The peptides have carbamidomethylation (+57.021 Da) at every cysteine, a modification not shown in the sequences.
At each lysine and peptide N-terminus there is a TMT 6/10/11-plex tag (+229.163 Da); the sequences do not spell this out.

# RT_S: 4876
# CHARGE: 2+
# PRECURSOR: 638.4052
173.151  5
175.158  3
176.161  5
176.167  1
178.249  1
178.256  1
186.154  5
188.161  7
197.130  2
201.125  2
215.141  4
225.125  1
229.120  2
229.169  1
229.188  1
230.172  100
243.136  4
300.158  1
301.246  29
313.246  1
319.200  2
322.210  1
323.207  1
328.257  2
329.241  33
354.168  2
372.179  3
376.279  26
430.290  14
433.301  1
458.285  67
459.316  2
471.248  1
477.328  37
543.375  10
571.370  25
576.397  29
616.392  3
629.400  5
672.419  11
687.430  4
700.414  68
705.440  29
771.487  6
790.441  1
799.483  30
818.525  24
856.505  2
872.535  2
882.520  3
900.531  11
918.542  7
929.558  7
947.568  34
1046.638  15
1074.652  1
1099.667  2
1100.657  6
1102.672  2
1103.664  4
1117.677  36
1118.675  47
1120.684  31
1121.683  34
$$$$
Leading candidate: VEIEVTK - 99%
Mods: only the fixed ones
Elemental formula: C52[13C]8H104N10[15N]2O17
Monoisotopic mass: 1274.7851 Da
Share of listed intensity explained: 73%
Bond coverage: 6 of 6
Annotation:
* 376.279 = y1
* 477.328 = y2
* 576.397 = y3
* 705.440 = y4
* 818.525 = y5
* 947.568 = y6
* 329.241 = b1
* 458.285 = b2
* 571.370 = b3
* 700.414 = b4
* 799.483 = b5
* 900.531 = b6
* 459.316 = y2-H2O
* 687.430 = y4-H2O
* 929.558 = y6-H2O
* 882.520 = b6-H2O
* 301.246 = a1
* 430.290 = a2
* 543.375 = a3
* 672.419 = a4
* 771.487 = a5
* 872.535 = a6
* 629.400 = parent-H2O++
* 201.125 = int. VT
* 215.141 = int. EI-CO
* 225.125 = int. EI-H2O
* 229.120 = int. EV
* 243.136 = int. EI
* 354.168 = int. EIE-H2O
* 372.179 = int. EIE
* 471.248 = int. EIEV
* 230.172 = tag ion

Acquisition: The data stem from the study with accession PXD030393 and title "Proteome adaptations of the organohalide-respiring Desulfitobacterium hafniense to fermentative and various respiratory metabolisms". The sample originates from Desulfitobacterium hafniense DCB-2. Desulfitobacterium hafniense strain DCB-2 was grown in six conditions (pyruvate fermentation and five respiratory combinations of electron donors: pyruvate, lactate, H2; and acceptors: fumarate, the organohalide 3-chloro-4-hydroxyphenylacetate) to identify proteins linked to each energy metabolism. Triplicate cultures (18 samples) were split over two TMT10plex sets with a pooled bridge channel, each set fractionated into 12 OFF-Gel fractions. Sample details: strain: DCB-2; material: cells; extract: OFF-Gel peptide fraction; fraction: 02. The protease used was trypsin. Instrument used: Orbitrap Fusion Lumos. Fragmentation used: HCD.